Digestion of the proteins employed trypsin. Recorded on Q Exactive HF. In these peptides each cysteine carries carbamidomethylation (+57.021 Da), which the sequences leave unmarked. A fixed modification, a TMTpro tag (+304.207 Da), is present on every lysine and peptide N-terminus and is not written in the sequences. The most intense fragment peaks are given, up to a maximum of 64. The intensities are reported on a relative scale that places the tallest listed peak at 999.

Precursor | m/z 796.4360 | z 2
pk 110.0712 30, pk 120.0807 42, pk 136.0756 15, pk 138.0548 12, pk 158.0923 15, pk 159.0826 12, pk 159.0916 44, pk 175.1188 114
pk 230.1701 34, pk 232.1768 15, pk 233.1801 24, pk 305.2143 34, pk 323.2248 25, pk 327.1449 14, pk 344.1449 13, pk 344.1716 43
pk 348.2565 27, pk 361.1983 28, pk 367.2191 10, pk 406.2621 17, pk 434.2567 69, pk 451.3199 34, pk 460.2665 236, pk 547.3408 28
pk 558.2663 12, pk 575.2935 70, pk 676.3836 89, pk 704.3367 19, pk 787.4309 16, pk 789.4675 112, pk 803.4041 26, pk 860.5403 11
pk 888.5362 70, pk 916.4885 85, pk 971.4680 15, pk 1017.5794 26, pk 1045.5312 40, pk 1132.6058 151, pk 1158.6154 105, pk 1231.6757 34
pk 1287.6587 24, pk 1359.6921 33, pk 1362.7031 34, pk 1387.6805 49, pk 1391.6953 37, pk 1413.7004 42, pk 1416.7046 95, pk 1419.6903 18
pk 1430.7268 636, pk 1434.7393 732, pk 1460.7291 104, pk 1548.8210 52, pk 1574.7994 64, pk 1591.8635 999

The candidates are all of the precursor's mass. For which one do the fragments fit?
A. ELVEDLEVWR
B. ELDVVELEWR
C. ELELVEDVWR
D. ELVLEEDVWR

Select C (ELELVEDVWR). Ion matches (b and y): 9 for A, 7 for B, 17 for C and 13 for D.

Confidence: firm
Ions assigned:
* 158.0923 = y1-NH3
* 159.0916 = immonium W
* 175.1188 = y1
* 305.2143 = cleaved tag
* 344.1449 = int(VED)
* 344.1716 = y2-NH3
* 361.1983 = y2
* 406.2621 = a1
* 434.2567 = b1
* 460.2665 = y3
* 547.3408 = b2
* 558.2663 = y4-NH3
* 575.2935 = y4
* 676.3836 = b3
* 704.3367 = y5
* 787.4309 = parent-H2O++
* 789.4675 = b4
* 803.4041 = y6
* 860.5403 = a5
* 888.5362 = b5
* 916.4885 = y7
* 1017.5794 = b6
* 1045.5312 = y8
* 1132.6058 = b7
* 1158.6154 = y9
* 1231.6757 = b8
* 1591.8635 = parent